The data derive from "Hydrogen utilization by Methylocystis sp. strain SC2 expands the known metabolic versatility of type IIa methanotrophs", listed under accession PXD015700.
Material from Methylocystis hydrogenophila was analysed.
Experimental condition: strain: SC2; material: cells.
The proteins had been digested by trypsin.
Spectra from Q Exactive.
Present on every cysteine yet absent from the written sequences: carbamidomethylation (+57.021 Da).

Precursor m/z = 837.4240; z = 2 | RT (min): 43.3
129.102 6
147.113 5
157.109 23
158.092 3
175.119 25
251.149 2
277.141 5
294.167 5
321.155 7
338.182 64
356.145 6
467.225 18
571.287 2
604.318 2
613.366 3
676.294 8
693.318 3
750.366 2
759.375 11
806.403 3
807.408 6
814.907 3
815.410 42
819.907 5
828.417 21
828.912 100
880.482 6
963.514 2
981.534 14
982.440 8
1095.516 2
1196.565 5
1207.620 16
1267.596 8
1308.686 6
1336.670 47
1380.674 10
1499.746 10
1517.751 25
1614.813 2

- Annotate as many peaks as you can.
  175.119 is y1 +R, 338.182 is y2 +Y, 467.225 is y3 +E, 693.318 is y5 +PE, 982.440 is y8 +GMT, 1095.516 is y9 +L, 1196.565 is y10 +T, 1267.596 is y11 +A, 1380.674 is y12 +L, 1517.751 is y13 +H, 759.375 is y13++, 294.167 is b2 +RH, 880.482 is b8, 981.534 is b9 +T, 1207.620 is b11 +PE, 604.318 is b11++, 1336.670 is b12 +E, 1499.746 is b13 +Y, 750.366 is b13++, 157.109 is y1-H2O, 158.092 is y1-NH3, 321.155 is y2-NH3, 676.294 is y5-NH3, 277.141 is b2-NH3, 963.514 is b9-H2O, 828.417 is prec-H2O++, 828.912 is prec-NH3++, 251.149 is int HL, 356.145 is int PEE

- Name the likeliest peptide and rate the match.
  RHLATLGMTPEEYR - confident, 99%

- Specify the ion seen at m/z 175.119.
  m/z 175.119 is identified as y1, representing the last residue (R), charge 1+.